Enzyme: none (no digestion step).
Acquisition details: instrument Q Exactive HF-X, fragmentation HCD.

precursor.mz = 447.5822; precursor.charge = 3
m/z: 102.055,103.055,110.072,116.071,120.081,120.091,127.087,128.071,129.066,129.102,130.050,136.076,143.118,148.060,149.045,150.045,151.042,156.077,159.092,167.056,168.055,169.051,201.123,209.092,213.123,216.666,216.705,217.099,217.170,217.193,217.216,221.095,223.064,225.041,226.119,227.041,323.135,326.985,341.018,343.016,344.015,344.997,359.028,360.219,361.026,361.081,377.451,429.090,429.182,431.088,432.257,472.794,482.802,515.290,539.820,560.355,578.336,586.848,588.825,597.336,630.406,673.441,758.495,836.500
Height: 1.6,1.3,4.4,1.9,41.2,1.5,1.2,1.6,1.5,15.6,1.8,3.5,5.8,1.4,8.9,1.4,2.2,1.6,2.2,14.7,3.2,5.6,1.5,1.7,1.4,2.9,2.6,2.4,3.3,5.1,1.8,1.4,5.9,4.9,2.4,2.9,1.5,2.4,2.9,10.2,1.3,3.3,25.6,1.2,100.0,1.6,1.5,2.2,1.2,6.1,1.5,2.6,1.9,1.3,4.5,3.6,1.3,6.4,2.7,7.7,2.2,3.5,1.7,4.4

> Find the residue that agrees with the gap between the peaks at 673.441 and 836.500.
Measured gap 163.059 versus residue mass 163.063: a match to tyrosine (Y).

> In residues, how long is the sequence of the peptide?
A total of 10 residues.

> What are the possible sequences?
FDNKYLKRKE
Reliability: 0.99

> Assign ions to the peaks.
102.06 [Imm-E] | 120.08 [Imm-F] | 130.05 [y1-H2O] | 136.08 [Imm-Y] | 148.06 [y1] | 360.22 [y8 3+] | 432.26 [y3] | 482.80 [y7 2+] | 539.82 [y8 2+] | 560.36 [y4] | 588.83 [b9-NH3 2+] | 597.34 [b9 2+] | 673.44 [y5] | 836.50 [y6]